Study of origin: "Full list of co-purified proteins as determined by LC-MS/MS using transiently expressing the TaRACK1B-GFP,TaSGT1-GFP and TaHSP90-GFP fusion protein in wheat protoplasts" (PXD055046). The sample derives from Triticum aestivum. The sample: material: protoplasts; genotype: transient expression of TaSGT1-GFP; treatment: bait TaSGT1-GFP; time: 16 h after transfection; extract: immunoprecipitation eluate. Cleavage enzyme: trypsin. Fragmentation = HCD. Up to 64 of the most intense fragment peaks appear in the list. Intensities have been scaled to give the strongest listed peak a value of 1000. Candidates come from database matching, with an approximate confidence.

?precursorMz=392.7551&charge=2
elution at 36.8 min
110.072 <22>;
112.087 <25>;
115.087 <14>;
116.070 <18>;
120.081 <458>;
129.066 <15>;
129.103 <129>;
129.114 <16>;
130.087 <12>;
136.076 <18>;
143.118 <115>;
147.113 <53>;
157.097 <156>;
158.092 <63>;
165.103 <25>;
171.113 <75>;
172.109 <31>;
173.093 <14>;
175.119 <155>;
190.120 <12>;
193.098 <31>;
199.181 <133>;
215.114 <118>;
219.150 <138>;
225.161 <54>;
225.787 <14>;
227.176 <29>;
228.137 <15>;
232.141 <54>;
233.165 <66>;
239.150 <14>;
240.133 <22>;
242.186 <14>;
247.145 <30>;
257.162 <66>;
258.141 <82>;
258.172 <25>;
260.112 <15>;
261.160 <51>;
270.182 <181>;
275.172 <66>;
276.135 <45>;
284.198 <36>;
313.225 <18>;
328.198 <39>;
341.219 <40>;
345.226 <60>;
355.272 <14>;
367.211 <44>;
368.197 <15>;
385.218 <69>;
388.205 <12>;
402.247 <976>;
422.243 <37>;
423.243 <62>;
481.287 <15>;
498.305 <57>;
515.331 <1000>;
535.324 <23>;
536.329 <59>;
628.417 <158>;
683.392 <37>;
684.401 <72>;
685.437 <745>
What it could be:
- VGIIGLGR (0.50)
- VGLLGLGR (0.50)
Mass alone cannot separate the I and L versions.
Measured neutral mass: 783.496 Da
Assignments (best match): 515.331 is y5; 402.247 is y4; 685.437 is y7; 270.182 is b3; 628.417 is y6; 157.097 is b2; 175.119 is y1; 199.181 is int. II-CO; 129.103 is a2; 215.114 is y2-NH3; 143.118 is int. GI-CO; 171.113 is int. GI; 385.218 is y4-NH3; 158.092 is y1-NH3; 345.226 is y3; 498.305 is y5-NH3; 232.141 is y2; 341.219 is int. GIIG; 328.198 is y3-NH3; 284.198 is int. GII; 227.176 is int. II; 112.087 is imm. R-NH3; 258.172 is y5(2+); 129.114 is imm. R; 228.137 is int. GLG; 242.186 is a3